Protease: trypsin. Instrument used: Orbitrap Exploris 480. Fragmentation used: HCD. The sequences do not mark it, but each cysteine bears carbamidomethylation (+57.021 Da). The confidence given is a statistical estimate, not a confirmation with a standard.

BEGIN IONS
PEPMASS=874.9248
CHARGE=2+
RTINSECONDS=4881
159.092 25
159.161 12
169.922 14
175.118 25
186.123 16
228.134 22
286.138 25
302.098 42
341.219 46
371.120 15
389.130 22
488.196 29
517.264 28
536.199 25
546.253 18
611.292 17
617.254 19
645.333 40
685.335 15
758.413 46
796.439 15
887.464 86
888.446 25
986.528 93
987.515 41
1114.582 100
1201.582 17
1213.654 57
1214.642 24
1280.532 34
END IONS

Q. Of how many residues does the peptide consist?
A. Its length is 15 residues.

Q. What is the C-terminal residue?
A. Arginine (R).

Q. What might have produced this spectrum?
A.
1. FSDGEVQVEIQENVR (secure, 99%)

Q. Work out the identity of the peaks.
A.
175.118 → y1
517.264 → y4
645.333 → y5
758.413 → y6
887.464 → y7
986.528 → y8
1114.582 → y9
1213.654 → y10
536.199 → b5
617.254 → b6-H2O
228.134 → int. VQ
286.138 → int. GEV
302.098 → int. DGE
389.130 → int. SDGE

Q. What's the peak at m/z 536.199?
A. m/z 536.199, ion b5, the first 5 residues (FSDGE), charge 1+.

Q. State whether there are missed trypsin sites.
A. It has none.

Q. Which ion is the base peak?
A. m/z: 1114.582 | Ion: y9 | Description: the last 9 residues (QVEIQENVR), charge 1+

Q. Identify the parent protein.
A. Ribose-phosphate pyrophosphokinase (prs, Q1LRQ1), residues 37 to 51.